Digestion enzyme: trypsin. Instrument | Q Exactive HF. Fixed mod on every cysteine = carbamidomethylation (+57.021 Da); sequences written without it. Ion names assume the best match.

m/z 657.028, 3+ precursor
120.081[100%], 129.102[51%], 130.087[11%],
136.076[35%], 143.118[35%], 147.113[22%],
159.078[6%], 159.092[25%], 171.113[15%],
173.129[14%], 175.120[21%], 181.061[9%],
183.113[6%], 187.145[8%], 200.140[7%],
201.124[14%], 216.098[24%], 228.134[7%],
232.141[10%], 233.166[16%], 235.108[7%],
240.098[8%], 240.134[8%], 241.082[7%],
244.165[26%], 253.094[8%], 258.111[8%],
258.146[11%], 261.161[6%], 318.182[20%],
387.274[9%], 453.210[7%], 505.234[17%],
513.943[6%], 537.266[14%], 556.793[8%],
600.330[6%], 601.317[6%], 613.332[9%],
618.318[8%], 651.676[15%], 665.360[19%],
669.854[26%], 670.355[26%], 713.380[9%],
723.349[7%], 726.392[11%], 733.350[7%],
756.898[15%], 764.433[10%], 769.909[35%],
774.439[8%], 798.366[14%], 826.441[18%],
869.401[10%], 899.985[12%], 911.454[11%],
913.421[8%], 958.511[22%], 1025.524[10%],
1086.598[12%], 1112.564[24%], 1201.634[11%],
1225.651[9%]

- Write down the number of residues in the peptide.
  It has 17 residues.

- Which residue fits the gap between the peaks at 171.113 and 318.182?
  The observed gap, 147.069, agrees with the residue mass of phenylalanine (F), 147.068.

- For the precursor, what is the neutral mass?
  1968.062 Da, found by subtracting 1.00728 from the m/z and multiplying the difference by 3.

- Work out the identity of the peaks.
  y1 +R (175.120) | y3 +VI (387.274) | y5 +YD (665.360) | y6 +V (764.433) | y8 +GH (958.511) | y9 +K (1086.598) | y10 +D (1201.634) | y10^2+ (601.317) | y11^2+ +H (669.854) | y12^2+ +I (726.392) | y13^2+ +S (769.909) | y14^2+ +I (826.441) | y15^2+ +F (899.985) | b2 +GL (171.113) | b3 +F (318.182) | a2 (143.118) | internal IS-28 (173.129) | internal IS-18 (183.113) | internal IS (201.124) | internal LF-28 (233.166) | internal HD (253.094) | internal LF (261.161) | internal SIHD (453.210) | imm. F (120.081) | imm. Y (136.076) | y11^2+ isotope (670.355)

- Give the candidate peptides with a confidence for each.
  GLFISIHDKGHVYDVIR (firm, 99%)

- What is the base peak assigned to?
  m/z 120.081 = imm. F; the immonium ion of phenylalanine.

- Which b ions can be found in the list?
  b2 and b3.

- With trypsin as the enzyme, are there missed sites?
  Yes: after K9 (1 in all).